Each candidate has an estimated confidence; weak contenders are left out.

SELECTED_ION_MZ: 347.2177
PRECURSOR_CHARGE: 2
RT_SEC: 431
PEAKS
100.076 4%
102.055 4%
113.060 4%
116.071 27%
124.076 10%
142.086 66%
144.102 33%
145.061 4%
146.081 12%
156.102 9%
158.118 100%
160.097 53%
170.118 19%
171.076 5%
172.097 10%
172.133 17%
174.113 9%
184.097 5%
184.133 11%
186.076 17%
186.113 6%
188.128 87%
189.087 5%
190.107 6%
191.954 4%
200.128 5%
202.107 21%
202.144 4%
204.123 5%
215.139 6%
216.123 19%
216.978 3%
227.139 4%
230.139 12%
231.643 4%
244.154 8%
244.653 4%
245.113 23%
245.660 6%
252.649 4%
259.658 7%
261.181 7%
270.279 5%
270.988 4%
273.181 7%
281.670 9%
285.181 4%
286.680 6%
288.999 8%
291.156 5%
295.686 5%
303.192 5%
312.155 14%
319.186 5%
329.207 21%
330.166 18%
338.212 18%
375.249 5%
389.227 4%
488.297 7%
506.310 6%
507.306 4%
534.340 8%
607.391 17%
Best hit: unknown

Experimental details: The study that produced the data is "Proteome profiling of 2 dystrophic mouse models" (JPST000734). Sample origin: Mus musculus. Recorded for this sample: strain: C57BL/6 background; material: tibialis anterior muscle; health: mixed: healthy and Duchenne muscular dystrophy models; multiplexed genotypes: wild type, mdx, mdx52 (3 mice each); fraction: IEF fraction 67. The peptides result from digestion with trypsin. Recorded with HCD fragmentation (instrument: Q Exactive).